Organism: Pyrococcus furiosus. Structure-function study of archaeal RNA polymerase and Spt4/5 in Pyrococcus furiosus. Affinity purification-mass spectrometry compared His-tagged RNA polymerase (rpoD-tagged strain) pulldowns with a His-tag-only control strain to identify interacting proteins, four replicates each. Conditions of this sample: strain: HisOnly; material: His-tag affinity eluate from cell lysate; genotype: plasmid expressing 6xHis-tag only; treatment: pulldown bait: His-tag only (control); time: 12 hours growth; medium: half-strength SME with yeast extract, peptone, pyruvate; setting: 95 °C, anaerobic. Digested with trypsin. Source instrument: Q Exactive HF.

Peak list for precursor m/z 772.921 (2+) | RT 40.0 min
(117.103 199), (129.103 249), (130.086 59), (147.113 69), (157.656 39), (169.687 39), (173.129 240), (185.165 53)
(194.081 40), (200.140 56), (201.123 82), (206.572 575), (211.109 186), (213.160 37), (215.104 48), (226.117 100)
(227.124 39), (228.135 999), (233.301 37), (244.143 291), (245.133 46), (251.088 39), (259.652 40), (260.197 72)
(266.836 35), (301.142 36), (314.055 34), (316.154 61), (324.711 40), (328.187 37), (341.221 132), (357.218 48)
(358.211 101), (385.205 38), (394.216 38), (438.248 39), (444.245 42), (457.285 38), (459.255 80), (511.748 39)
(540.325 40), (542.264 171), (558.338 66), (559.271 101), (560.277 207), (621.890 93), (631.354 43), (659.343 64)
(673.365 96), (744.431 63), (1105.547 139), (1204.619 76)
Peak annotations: y1 (147.113), y3 (358.211), y4 (459.255), y10 (1105.547), y11 (1204.619), y12^2 (659.343), b2 (228.135), b3 (341.221), y1-H2O (129.103), y1-NH3 (130.086), y5-H2O (540.325), b2-NH3 (211.109), a2 (200.140), int(IVGD) (385.205)
Rank 1: VQIVGDDLFVTNPK, probability 0.90
PTMs: none
Molecular formula: C70H113N17O22
Intensity explained: 41%
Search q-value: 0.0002
Source protein: Enolase (eno, Q8U477)
Position in protein: 310-323
Species: Pyrococcus furiosus
Order not shown by the fragments: V1-Q2, G5-V10, N12-P13